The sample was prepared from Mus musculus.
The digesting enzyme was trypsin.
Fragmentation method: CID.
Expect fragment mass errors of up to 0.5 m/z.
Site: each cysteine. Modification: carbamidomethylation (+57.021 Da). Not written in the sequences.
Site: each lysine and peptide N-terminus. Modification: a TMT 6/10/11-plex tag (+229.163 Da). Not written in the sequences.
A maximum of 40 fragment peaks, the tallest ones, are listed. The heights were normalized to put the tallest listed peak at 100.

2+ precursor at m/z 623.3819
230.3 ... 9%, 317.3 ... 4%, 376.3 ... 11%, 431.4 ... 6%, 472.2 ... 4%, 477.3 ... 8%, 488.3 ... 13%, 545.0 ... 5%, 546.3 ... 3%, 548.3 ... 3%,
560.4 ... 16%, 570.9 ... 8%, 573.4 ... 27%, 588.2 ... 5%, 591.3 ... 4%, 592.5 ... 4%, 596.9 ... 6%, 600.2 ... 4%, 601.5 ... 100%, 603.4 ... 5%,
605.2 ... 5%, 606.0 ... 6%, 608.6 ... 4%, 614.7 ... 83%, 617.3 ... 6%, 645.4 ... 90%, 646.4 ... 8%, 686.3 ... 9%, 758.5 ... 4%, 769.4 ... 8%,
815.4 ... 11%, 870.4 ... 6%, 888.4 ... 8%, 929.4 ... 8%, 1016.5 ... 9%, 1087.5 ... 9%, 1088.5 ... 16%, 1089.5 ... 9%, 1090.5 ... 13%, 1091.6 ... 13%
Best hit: SNGLPATK
Probability correct: 0.99
Elemental formula: C49[13C]8H98N12[15N]2O16
Calculated monoisotopic mass: 1244.7494 Da
Mass error: -0.1 ppm
Matched intensity: 69%
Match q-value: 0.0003
From protein: Protein piccolo (Pclo, Q9QYX7)
Protein positions: 2403-2410
Species: Mus musculus
Precursor neutral mass: 1244.749 Da
Stretches of unproven order: none
Fragment annotation: b_1 at 317.3; y_1 at 376.3; b_2 at 431.4; y_2 at 477.3; b_3 at 488.3; y_3 at 548.3; a_4 at 573.4; b_4 at 601.5; p-H2O(2+) at 614.7; y_4 at 645.4; y_4 13C at 646.4; y_5 at 758.5; b_6 at 769.4; y_6 at 815.4; b_7 at 870.4; y_7 at 929.4